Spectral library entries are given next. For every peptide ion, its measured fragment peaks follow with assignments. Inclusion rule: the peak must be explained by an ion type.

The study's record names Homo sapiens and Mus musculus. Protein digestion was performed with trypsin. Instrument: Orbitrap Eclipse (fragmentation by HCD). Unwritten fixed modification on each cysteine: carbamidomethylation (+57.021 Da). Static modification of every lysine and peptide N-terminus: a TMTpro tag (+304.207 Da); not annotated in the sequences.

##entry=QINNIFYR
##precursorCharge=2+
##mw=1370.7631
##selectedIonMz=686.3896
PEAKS
mz[120.081] = 45 (Imm-F), mz[136.076] = 48 (Imm-Y), mz[158.092] = 20 (y1-NH3), mz[175.119] = 100 (y1), mz[305.214] = 54 (cleaved tag), mz[321.156] = 27 (y2-NH3), mz[338.182] = 17 (y2), mz[342.177] = 38 (internal INN), mz[405.279] = 11 (a1), mz[433.273] = 65 (b1),
mz[455.262] = 9 (internal INNI), mz[468.224] = 17 (y3-NH3), mz[485.251] = 19 (y3), mz[489.248] = 9 (internal NNIF), mz[518.365] = 9 (a2), mz[546.357] = 32 (b2), mz[598.335] = 14 (y4), mz[660.401] = 25 (b3), mz[695.352] = 9 (y5-NH3), mz[712.377] = 11 (y5),
mz[746.449] = 9 (a4), mz[774.443] = 56 (b4), mz[809.391] = 17 (y6-NH3), mz[826.420] = 10 (y6), mz[887.526] = 10 (b5), mz[939.505] = 10 (y7)
Probability correct: 0.99